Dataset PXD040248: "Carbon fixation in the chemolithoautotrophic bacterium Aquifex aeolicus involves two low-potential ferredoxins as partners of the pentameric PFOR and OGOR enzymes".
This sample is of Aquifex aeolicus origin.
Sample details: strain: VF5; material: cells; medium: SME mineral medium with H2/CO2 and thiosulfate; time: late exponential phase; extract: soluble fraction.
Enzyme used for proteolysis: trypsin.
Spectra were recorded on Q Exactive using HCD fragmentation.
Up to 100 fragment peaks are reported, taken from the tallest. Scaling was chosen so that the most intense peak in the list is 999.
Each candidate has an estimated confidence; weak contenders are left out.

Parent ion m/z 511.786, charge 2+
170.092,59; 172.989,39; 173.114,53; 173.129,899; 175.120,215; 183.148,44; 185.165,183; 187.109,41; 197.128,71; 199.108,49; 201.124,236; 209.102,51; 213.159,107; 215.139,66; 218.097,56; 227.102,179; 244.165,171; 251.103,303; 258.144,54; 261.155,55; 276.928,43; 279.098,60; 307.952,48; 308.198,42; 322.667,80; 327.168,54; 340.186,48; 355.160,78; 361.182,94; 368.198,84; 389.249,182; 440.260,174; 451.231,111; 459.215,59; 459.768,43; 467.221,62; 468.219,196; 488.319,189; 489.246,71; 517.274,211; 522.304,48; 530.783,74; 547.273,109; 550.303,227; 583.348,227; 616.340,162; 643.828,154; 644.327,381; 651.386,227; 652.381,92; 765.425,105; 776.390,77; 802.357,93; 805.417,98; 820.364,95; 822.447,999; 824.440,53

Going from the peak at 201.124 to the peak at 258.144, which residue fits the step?
The residue mass of glycine (G) is 57.021, which matches the gap of 57.020.

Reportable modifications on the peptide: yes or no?
No.

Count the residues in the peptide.
The peptide has 9 residues.

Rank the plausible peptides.
SLGNYVTLR (prob. 0.99)

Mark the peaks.
- 173.129: a2
- 175.120: y1
- 197.128: internal-TL-H2O
- 201.124: b2
- 215.139: internal-TL
- 258.144: b3
- 355.160: b4-NH3
- 389.249: y3
- 488.319: y4
- 651.386: y5
- 765.425: y6
- 805.417: y7-NH3
- 822.447: y7
Probably co-isolated: FHEGYSVVVGVGER, charge 3, m/z 512.26; its peaks: y3 361.182, y5 517.274, y6 616.340, b7 820.364